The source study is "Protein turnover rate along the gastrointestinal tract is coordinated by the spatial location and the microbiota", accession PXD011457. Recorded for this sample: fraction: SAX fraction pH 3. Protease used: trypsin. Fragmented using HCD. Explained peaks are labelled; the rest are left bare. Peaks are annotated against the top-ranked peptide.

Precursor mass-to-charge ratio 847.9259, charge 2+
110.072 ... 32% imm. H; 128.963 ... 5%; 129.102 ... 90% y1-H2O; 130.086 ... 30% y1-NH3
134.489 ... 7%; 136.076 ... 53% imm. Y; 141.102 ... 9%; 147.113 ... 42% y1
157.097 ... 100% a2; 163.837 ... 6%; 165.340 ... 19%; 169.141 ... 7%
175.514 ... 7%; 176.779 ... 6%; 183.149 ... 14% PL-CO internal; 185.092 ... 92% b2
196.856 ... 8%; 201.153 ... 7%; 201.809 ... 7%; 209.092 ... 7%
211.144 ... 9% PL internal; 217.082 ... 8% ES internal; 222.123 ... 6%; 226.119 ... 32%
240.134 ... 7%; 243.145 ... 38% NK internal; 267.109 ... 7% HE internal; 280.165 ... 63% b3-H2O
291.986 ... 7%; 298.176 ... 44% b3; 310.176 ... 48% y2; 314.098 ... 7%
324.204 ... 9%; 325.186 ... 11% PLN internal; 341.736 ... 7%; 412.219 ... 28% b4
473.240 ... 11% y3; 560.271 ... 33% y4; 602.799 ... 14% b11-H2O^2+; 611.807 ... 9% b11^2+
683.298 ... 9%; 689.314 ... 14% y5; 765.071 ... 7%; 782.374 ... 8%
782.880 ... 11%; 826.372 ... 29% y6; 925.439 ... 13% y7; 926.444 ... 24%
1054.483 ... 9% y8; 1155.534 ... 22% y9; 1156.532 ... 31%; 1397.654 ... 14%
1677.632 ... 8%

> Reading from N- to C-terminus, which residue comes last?
Lysine (K)

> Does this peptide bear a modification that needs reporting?
None to report.

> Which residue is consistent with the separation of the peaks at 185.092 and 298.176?
Between the peaks lies a gap of 113.084, matching leucine or isoleucine (L/I), for which the residue mass is 113.084.

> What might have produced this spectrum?
SPLNKTEVHESYYK, very strong